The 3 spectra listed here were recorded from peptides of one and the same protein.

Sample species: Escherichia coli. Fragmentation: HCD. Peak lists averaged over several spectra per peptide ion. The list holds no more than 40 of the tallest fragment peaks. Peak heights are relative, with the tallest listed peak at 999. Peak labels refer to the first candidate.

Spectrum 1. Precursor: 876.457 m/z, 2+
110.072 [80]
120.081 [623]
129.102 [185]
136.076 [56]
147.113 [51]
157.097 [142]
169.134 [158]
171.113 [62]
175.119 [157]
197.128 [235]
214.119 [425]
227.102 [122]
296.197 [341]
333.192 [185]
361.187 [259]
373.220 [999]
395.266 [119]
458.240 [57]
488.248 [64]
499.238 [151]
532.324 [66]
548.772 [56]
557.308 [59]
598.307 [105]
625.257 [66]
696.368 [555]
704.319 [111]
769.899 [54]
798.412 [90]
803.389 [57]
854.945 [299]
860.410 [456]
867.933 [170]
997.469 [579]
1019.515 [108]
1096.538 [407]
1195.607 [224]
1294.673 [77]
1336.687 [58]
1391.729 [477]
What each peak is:
175.119	y1
373.220	y3
488.248	y4
704.319	y6
803.389	y7
860.410	y8
997.469	y9
499.238	y9++
1096.538	y10
548.772	y10++
1195.607	y11
598.307	y11++
1294.673	y12
1391.729	y13
696.368	y13++
769.899	y14++
798.412	y15++
157.097	b1
214.119	b2
361.187	b3
458.240	b4
557.308	b5
129.102	a1
333.192	a3
169.134	internal-PV-CO
197.128	internal-PV
296.197	internal-PVV
395.266	internal-PVVV
532.324	internal-PVVVH
110.072	H immonium
120.081	F immonium
Proposed sequence: [Carbamyl]-LGFPVVVHGVSEDPTR
How sure: very strong

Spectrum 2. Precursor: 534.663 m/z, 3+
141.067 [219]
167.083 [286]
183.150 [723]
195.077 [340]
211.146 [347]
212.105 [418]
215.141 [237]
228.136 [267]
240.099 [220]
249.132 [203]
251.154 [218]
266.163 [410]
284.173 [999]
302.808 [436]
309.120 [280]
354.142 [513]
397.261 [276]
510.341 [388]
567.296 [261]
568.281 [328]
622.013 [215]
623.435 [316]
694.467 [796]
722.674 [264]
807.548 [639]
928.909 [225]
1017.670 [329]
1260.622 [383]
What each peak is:
284.173	y2
397.261	y3
510.341	y4
623.435	y5
694.467	y6
807.548	y7
1017.670	y9
266.163	y2-H2O
567.296	b5-H2O
568.281	b5-NH3
183.150	internal-PL-CO
211.146	internal-PL
228.136	internal-NL
251.154	internal-LH
Proposed sequence: QANLT[Carbamidomethyl]PLLAILLHK
How sure: very strong

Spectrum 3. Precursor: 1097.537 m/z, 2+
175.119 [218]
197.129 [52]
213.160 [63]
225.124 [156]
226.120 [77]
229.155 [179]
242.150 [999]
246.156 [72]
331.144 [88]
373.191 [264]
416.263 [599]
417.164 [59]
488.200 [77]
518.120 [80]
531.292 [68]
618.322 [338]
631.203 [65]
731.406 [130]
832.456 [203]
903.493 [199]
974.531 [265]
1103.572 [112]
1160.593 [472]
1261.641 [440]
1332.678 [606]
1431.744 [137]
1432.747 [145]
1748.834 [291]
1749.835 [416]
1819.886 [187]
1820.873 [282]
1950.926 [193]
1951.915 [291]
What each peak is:
175.119	y1
246.156	y2
416.263	y4
531.292	y5
618.322	y6
731.406	y7
832.456	y8
903.493	y9
974.531	y10
1103.572	y11
1160.593	y12
1261.641	y13
1332.678	y14
1431.744	y15
242.150	b2
373.191	b3
225.124	b2-NH3
213.160	internal-LV
331.144	internal-QMA
1432.747	y15 isotope
Proposed sequence: IQMACCLVATGEAATISDGLAR
How sure: very strong

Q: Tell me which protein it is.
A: Uncharacterized protein YbiB (ybiB, P30177).

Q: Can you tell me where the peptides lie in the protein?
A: QANLTPLLAILLHK (94-107), LGFPVVVHGVSEDPTR (108-123), IQMACCLVATGEAATISDGLAR (294-315).

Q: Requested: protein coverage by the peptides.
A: Out of 320 residues, 52; that is 16%.